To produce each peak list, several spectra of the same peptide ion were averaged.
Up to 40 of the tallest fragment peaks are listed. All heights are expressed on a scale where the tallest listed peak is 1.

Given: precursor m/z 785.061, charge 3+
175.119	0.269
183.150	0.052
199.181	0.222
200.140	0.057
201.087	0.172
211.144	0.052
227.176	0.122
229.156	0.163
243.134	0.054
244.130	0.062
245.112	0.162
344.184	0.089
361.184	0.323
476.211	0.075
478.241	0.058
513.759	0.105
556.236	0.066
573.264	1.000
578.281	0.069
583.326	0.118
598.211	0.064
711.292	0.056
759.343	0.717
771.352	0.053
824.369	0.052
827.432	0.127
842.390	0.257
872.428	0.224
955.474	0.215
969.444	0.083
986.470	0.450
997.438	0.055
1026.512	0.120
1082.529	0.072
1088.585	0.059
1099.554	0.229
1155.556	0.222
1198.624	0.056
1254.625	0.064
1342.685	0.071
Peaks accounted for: 175.12 -> y(1)+ +R, 361.18 -> y(3)+ +AD, 476.21 -> y(4)+ +D, 573.26 -> y(5)+ +P, 759.34 -> y(6)+ +W, 872.43 -> y(7)+ +L, 986.47 -> y(8)+ +N, 1099.55 -> y(9)+ +L, 1198.62 -> y(10)+ +V, 227.18 -> b(2)+ +LI, 771.35 -> b(7)+, 842.39 -> b(8)+ +A, 955.47 -> b(9)+ +I, 1026.51 -> b(10)+ +A, 1155.56 -> b(11)+ +E, 1254.63 -> b(12)+ +V, 556.24 -> y(5)-NH3+, 969.44 -> y(8)-NH3+, 1082.53 -> y(9)-NH3+, 199.18 -> a(2)+, 201.09 -> internal AE, 243.13 -> internal IE
Ranking: {"LIEQGDDAIAEVLNLWPDADR": "confident"}
Modifications: none
Elemental formula: C103H161N27O36
Calculated mass: 2352.1598 Da
Bond coverage: 14 of 20
Stretches of unproven order: E3-D7, A19-D20

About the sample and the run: The sample material stems from Escherichia coli. Fragmentation: HCD.